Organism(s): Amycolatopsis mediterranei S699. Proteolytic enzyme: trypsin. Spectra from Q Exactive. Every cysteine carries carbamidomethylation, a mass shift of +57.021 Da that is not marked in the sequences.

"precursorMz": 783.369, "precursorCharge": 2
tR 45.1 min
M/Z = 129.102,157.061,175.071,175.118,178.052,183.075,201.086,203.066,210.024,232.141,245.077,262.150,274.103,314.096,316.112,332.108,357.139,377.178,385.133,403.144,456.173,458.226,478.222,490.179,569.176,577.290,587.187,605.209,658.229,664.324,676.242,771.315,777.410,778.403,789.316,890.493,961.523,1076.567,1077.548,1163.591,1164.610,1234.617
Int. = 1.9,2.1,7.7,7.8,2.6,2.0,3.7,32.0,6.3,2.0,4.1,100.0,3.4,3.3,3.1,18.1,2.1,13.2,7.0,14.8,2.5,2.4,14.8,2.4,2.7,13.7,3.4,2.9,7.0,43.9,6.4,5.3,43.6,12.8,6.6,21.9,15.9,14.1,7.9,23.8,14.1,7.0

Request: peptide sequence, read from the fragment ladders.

The precursor, m/z 783.369 with charge state 2+, has neutral mass 1564.723 Da.

The y-ion series, read from the C-terminus, with a start of 19.018 (water plus a proton):
y1 175.118: +156.100 = R
y2 262.150: +87.032 = S
y3 377.178: +115.028 = D
y4 478.222: +101.044 = T
y5 577.290: +99.068 = V
y6 664.324: +87.034 = S
y7 777.410: +113.086 = L/I
y8 890.493: +113.083 = L/I
y9 961.523: +71.030 = A
y10 1076.567: +115.044 = D
y11 1163.591: +87.024 = S
y12 1234.617: +71.026 = A
Intact peptide (MH+) less the final y ion: 331.11 = a gap, left open

b series read N-terminus first; origin at a proton (1.007):
b2 203.066: +202.059 = a mass that would fit A + M, or D + S
b3 332.108: +129.042 = E
b4 403.144: +71.036 = A
b5 490.179: +87.035 = S
b6 605.209: +115.030 = D
b7 676.242: +71.033 = A
b8 789.316: +113.074 = L/I

Sequence with mass gaps: <gap 202.059>EASDALLSVTDSR. Leu and Ile weigh the same, so both are written L.

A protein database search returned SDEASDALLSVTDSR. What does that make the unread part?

SD accounts for the 202.059 gap (calc. 202.059).
Total: 1564.722 Da calculated, 1564.723 Da from the precursor.

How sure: 99%
Labelled peaks:
- 262.150: y2
- 664.324: y6
- 777.410: y7
- 203.066: b2
- 1163.591: y11
- 890.493: y8
- 332.108: b3
- 961.523: y9
- 478.222: y4
- 403.144: b4
- 1076.567: y10
- 577.290: y5
- 377.178: y3
- 175.118: y1
- 175.071: a2
- 1234.617: y12
- 658.229: b7-H2O
- 385.133: b4-H2O
- 789.316: b8
- 676.242: b7
- 771.315: b8-H2O
- 245.077: internal DE
- 201.086: internal EA
- 274.103: internal ASD
- 587.187: b6-H2O
- 314.096: b3-H2O
- 316.112: internal DEA
- 605.209: b6
- 490.179: b5
- 183.075: internal EA-H2O